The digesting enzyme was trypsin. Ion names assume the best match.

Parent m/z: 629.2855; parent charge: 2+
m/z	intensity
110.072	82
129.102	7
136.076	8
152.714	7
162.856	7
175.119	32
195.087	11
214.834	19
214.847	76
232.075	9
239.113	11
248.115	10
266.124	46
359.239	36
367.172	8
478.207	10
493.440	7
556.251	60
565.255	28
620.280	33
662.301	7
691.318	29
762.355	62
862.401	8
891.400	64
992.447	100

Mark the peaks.
y1 +R	175.119
y3 +LA	359.239
y6 +GC(cam)D	691.318
y7 +A	762.355
y8 +E	891.400
y9 +T	992.447
y10^2+ +H	565.255
b3 +AGH	266.124
b4 +T	367.172
y10-18^2+	556.251
b3-18	248.115
b5-18	478.207
parent-18^2+	620.280
int(GH)	195.087
int(HT)	239.113
imm. H	110.072

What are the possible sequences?
AGHTEAGC(cam)DLAR
Reliability: 99%
Other contenders: none close

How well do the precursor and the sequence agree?
Theoretical m/z 629.2857; mass error -0.3 ppm.

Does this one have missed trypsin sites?
Count: 0.